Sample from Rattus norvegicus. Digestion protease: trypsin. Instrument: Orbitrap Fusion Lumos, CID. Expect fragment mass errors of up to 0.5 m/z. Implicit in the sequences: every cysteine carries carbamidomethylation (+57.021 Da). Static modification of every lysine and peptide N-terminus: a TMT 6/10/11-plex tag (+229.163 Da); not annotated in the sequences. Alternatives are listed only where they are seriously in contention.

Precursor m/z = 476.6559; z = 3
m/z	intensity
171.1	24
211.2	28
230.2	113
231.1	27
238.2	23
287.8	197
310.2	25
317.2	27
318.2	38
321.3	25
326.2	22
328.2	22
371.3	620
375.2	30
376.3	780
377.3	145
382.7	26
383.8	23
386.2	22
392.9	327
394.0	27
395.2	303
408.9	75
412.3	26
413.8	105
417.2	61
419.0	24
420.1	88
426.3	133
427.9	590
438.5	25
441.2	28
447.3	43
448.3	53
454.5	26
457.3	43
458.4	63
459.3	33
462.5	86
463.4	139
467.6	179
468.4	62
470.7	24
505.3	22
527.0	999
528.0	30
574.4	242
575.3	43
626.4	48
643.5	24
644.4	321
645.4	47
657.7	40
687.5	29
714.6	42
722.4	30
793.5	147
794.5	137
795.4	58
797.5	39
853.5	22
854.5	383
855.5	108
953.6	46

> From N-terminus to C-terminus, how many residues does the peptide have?
9 amino acid residues.

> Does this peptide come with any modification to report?
No, nothing to report.

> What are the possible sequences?
1. LTSLPIVVK (confidence 95%)

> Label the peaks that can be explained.
527.0 is b8^2, 376.3 is y1, 371.3 is b5^2, 427.9 is b6^2, 854.5 is b6, 392.9 is y5^2, 644.4 is b4, 574.4 is y3, 287.8 is y3^2, 377.3 is y1+i, 426.3 is b2-H2O, 855.5 is b6+i, 645.4 is b4+i, 953.6 is b7, 575.3 is y3+i, 457.3 is y2-H2O, 687.5 is y4

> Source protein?
2-Hydroxyacid oxidase 1 (Hao1, B0BNF9), residues 228 to 236.

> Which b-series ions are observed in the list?
b4, b5, b6, b7 and b8.